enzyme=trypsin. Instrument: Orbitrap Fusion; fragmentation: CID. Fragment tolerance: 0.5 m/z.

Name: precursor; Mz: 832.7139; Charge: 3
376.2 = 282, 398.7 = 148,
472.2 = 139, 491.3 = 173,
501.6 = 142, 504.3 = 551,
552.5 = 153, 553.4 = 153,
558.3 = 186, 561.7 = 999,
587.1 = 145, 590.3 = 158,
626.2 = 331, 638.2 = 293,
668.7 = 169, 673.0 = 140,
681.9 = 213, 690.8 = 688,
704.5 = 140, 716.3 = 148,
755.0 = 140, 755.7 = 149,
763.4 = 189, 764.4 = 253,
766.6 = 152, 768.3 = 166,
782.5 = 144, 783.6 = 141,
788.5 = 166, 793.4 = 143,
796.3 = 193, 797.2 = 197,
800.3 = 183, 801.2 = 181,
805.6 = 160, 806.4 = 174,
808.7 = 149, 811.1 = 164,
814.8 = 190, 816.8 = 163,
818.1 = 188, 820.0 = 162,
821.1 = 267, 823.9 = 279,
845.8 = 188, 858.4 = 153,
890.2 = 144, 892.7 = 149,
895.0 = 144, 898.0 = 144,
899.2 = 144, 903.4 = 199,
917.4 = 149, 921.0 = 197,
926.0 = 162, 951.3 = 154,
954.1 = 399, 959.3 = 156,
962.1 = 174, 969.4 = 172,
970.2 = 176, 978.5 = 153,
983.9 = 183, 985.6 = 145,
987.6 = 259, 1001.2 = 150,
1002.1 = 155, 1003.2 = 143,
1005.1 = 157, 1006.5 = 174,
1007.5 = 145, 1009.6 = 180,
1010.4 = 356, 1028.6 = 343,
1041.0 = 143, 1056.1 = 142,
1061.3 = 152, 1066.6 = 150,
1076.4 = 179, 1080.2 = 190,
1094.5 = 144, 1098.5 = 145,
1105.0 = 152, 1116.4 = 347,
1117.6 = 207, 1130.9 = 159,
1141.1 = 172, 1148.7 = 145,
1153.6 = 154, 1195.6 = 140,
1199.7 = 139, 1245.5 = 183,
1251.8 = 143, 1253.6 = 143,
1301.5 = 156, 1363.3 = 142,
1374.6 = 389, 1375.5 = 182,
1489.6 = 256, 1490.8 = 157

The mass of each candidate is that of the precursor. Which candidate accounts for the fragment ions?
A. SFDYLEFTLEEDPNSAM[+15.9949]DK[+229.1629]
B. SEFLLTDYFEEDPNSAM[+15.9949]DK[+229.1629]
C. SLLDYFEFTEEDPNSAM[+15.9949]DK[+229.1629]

Option B. Totals of matched b and y ions: 17 for A, 24 for B and 17 for C.

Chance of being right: 0.98
Fragment annotation: {"376.2": "y1", "491.3": "y2", "638.2": "y3", "796.3": "y5", "1007.5": "y7", "504.3": "y7^2", "561.7": "y8^2", "626.2": "y9^2", "690.8": "y10^2", "764.4": "y11^2", "845.8": "y12^2", "903.4": "y13^2", "954.1": "y14^2", "1010.4": "y15^2", "590.3": "b5", "806.4": "b7", "969.4": "b8", "1116.4": "b9", "1245.5": "b10", "1374.6": "b11", "1489.6": "b12", "1098.5": "b9-18", "1375.5": "b11+i", "1490.8": "b12+i"}